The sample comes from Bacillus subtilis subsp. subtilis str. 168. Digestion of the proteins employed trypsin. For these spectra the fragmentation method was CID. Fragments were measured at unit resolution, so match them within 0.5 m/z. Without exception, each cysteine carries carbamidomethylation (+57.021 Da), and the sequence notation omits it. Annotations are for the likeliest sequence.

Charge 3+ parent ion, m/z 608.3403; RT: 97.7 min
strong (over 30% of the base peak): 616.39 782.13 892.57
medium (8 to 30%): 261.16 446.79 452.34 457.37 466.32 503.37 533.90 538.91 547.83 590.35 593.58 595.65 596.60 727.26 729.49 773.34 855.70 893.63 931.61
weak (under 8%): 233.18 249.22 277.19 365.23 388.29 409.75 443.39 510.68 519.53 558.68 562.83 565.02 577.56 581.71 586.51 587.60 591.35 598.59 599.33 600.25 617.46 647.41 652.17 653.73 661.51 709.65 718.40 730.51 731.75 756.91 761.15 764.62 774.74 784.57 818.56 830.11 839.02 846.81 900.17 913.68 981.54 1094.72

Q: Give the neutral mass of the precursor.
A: Subtract 1.00728 from the m/z and multiply the result by 3: 1821.999 Da.

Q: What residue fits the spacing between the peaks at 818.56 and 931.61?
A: They sit 113.05 apart, and that matches leucine or isoleucine (L/I) (residue mass 113.08).

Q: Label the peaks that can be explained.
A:
mz,ion
388.29,y_3 +LQK
503.37,y_4 +D
616.39,y_5 +I
729.49,y_6 +I
892.57,y_7 +Y
446.79,y_7^2
782.13,y_13^2
855.70,y_14^2 +F
261.16,b_2 +IF
647.41,b_5 +TER
818.56,b_7 +NG
409.75,b_7^2
931.61,b_8 +I
466.32,b_8^2
1094.72,b_9 +Y
547.83,b_9^2
718.40,b_12^2 +IID
839.02,b_14^2 +LQ
457.37,b_8-18^2
538.91,b_9-18^2
595.65,b_10-18^2
233.18,a_2
617.46,y_5 M+1
730.51,y_6 M+1
893.63,y_7 M+1

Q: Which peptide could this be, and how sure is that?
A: IFTERNGIYIIDLQK, secure

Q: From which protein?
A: Small ribosomal subunit protein uS2 (rpsB, P21464), residues 31 to 45.

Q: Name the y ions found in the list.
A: y3, y4, y5, y6, y7, y13 and y14.